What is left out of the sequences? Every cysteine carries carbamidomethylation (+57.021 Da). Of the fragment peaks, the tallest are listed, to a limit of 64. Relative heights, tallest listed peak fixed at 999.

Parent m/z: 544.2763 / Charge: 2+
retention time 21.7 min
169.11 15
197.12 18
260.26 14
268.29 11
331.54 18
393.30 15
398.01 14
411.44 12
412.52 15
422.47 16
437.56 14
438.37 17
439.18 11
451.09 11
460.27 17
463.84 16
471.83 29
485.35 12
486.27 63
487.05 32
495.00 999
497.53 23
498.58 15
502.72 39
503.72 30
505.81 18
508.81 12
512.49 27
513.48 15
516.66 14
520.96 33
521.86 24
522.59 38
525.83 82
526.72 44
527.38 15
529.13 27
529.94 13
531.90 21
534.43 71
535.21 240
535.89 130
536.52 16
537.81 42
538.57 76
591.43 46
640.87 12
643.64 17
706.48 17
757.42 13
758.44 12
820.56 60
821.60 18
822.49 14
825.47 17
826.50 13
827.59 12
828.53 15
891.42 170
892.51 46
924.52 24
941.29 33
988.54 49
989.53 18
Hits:
1. VPANDMEALK [99%]
Elemental formula: C46H78N12O16S
Calculated mass: 1086.5379 Da
Precursor error: +0.1 ppm
Explained intensity: 56%
Backbone bonds with an ion: 4 of 9
Observed mass: 1086.538 Da
Residues the ladder does not order: N4-D5, M6-K10
Ion assignments:
169.11 15 "unknown"
197.12 18 "unknown"
260.26 14 "unknown"
268.29 11 "unknown"
331.54 18 "unknown"
393.30 15 "unknown"
398.01 14 "unknown"
411.44 12 "unknown"
412.52 15 "unknown"
422.47 16 "unknown"
437.56 14 "unknown"
438.37 17 "unknown"
439.18 11 "unknown"
451.09 11 "unknown"
460.27 17 "unknown"
463.84 16 "unknown"
471.83 29 "unknown"
485.35 12 "unknown"
486.27 63 "unknown"
487.05 32 "unknown"
495.00 999 "y9++"
497.53 23 "b5"
498.58 15 "unknown"
502.72 39 "unknown"
503.72 30 "unknown"
505.81 18 "unknown"
508.81 12 "unknown"
512.49 27 "unknown"
513.48 15 "unknown"
516.66 14 "unknown"
520.96 33 "unknown"
521.86 24 "unknown"
522.59 38 "unknown"
525.83 82 "unknown"
526.72 44 "unknown"
527.38 15 "unknown"
529.13 27 "unknown"
529.94 13 "unknown"
531.90 21 "unknown"
534.43 71 "unknown"
535.21 240 "parent-H2O++"
535.89 130 "unknown"
536.52 16 "unknown"
537.81 42 "unknown"
538.57 76 "unknown"
591.43 46 "y5"
640.87 12 "unknown"
643.64 17 "unknown"
706.48 17 "unknown"
757.42 13 "unknown"
758.44 12 "unknown"
820.56 60 "y7"
821.60 18 "y7 isotope"
822.49 14 "unknown"
825.47 17 "unknown"
826.50 13 "unknown"
827.59 12 "unknown"
828.53 15 "unknown"
891.42 170 "y8"
892.51 46 "y8 isotope"
924.52 24 "b9-NH3"
941.29 33 "unknown"
988.54 49 "y9"
989.53 18 "y9 isotope"

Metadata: Digestion of the proteins employed trypsin. Spectra from LTQ Orbitrap. Fragment tolerance: 0.5 m/z.